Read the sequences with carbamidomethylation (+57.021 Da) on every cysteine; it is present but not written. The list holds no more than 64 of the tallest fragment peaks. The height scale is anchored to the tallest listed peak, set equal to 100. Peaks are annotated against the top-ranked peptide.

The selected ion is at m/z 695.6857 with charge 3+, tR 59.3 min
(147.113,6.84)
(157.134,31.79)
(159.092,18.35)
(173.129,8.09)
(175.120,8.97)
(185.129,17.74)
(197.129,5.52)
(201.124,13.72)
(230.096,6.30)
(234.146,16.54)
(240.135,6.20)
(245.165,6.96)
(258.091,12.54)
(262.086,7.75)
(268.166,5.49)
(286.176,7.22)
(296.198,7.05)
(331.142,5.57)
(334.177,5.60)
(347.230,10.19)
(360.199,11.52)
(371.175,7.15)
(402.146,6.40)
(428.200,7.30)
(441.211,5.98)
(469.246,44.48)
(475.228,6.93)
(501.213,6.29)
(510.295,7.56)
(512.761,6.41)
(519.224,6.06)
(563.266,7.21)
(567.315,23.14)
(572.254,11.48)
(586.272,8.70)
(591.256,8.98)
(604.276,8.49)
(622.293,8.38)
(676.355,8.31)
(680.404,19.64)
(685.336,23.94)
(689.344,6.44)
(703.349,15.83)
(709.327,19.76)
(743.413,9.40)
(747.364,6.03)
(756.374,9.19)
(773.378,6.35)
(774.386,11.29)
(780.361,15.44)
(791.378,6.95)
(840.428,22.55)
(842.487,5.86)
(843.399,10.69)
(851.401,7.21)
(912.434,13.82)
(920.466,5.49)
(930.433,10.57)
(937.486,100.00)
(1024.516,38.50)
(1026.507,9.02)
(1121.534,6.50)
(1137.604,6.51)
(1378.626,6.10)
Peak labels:
m/z 937.486: y8
m/z 469.246: y8²⁺
m/z 1024.516: y9
m/z 157.134: a2
m/z 685.336: b7-H2O
m/z 567.315: y5
m/z 840.428: y7
m/z 680.404: y6
m/z 185.129: b2
m/z 234.146: y2
m/z 703.349: b7
m/z 201.124: int TV
m/z 258.091: int PC
m/z 774.386: b8
m/z 843.399: b9-H2O
m/z 930.433: b10-H2O
m/z 347.230: y3
m/z 756.374: b8-H2O
m/z 586.272: b6-H2O
m/z 604.276: b6
m/z 173.129: int TV-CO
m/z 262.086: int TC
m/z 510.295: y4
m/z 428.200: b4-H2O
m/z 286.176: b3
m/z 371.175: int PCL
m/z 147.113: y1
m/z 1137.604: y10
m/z 512.761: y9²⁺
m/z 230.096: int PC-CO
m/z 334.177: int LGY
m/z 331.142: int CLG
m/z 268.166: b3-H2O
m/z 920.466: y8-NH3
First choice: AITCGTVASSLSPCLGYLSK
ID confidence: 99%
Mods: only the fixed ones; Molecular formula: C89H149N23O30S2; Precursor error: +3.4 ppm; Termini: one end was not made by the enzyme; Residues the ladder does not order: A1-I2, C4-T6

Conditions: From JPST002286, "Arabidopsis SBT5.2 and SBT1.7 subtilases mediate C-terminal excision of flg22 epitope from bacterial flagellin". Digestion protease: trypsin. Instrument: Q Exactive; fragmentation: HCD.